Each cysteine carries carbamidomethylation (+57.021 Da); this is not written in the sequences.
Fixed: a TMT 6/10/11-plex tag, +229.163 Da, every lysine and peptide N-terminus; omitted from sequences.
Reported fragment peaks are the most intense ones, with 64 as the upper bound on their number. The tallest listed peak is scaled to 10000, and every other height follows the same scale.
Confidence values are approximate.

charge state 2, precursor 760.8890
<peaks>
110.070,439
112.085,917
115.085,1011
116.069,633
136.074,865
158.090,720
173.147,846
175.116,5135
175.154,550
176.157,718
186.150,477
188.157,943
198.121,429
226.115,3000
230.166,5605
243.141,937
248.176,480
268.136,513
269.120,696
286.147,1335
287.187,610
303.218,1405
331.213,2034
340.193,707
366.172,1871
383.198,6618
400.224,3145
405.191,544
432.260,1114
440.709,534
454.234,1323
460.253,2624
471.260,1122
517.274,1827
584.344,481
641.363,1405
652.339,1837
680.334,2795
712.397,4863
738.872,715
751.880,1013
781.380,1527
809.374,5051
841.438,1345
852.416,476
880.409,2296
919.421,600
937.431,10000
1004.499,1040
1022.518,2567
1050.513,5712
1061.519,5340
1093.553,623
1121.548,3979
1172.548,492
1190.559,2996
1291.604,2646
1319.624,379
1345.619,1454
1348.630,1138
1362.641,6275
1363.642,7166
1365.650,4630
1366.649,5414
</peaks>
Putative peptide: TEGYEAGLAPQR
Certainty: confident, 99%
Formula: C63[13C]4H106N17[15N]O22
Monoisotopic mass: 1519.7834 Da
Neutral mass: 1519.763 Da
Ions assigned: y(1) = 175.116, y(3) = 400.224, y(4) = 471.260, y(5) = 584.344, y(6) = 641.363, y(7) = 712.397, y(8) = 841.438, y(9) = 1004.499, y(10) = 1061.519, y(11) = 1190.559, b(1) = 331.213, b(2) = 460.253, b(3) = 517.274, b(4) = 680.334, b(5) = 809.374, b(6) = 880.409, b(7) = 937.431, b(8) = 1050.513, b(9) = 1121.548, y(1)-NH3 = 158.090, y(2)-NH3 = 286.147, y(3)-NH3 = 383.198, y(4)-NH3 = 454.234, y(11)-H2O = 1172.548, b(7)-H2O = 919.421, a(1) = 303.218, a(2) = 432.260, a(4) = 652.339, a(5) = 781.380, a(6) = 852.416, a(8) = 1022.518, a(9) = 1093.553, parent-H2O^2 = 751.880, int PQ-CO = 198.121, int PQ = 226.115, R-NH3 immonium = 112.085, Y immonium = 136.074, tag ion = 230.166

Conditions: The material is from Mus musculus. Experimental condition: run type: fraction series; material: striatum; mixed conditions: vehicle + L-dopa and sitagliptin + L-dopa; fraction: fraction 01. Proteins were subjected to digestion with trypsin. MS2 spectra: HCD, acquired on Orbitrap Exploris 240.